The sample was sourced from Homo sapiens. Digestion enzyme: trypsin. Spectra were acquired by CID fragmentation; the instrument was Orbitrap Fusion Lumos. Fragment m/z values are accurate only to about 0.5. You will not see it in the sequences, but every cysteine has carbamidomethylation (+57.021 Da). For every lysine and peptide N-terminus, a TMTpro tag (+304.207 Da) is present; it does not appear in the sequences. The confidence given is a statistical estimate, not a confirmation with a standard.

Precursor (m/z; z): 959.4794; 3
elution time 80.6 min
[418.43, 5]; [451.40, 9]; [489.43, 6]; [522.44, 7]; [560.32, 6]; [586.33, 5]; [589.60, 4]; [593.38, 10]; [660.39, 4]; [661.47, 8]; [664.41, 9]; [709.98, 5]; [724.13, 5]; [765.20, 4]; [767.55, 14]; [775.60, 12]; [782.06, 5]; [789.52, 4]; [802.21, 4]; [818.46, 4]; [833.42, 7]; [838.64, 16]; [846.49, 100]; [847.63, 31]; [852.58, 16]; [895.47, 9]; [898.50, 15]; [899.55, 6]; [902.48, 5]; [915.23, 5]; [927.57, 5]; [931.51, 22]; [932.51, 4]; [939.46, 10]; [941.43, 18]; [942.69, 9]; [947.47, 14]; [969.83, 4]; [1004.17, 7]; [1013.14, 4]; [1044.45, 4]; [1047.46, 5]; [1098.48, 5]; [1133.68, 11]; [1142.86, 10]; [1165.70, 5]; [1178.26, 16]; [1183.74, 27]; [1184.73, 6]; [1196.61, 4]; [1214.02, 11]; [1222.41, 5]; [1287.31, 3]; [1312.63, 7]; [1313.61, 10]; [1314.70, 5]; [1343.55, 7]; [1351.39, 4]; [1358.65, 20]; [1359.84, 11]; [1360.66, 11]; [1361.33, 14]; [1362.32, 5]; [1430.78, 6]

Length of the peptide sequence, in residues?
Residues: 20.

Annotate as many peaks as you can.
y1 at 451.40; y2 at 522.44; y3 at 593.38; b3 at 660.39; y4 at 664.41; b10 2+ at 767.55; y12-H2O 2+ at 775.60; b4 at 789.52; b11-H2O 2+ at 838.64; y6 at 852.58; b5 at 902.48; y7 at 939.46; b14 2+ at 1013.14; y16 2+ at 1044.45; b17-H2O 2+ at 1133.68; b17 2+ at 1142.86; b18 2+ at 1178.26; y9 at 1183.74; y9 isotope at 1184.73; b19 2+ at 1214.02; y10 at 1343.55; y11 at 1430.78

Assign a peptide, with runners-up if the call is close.
ELLELSCCHSCPFSSTAAAK [99%]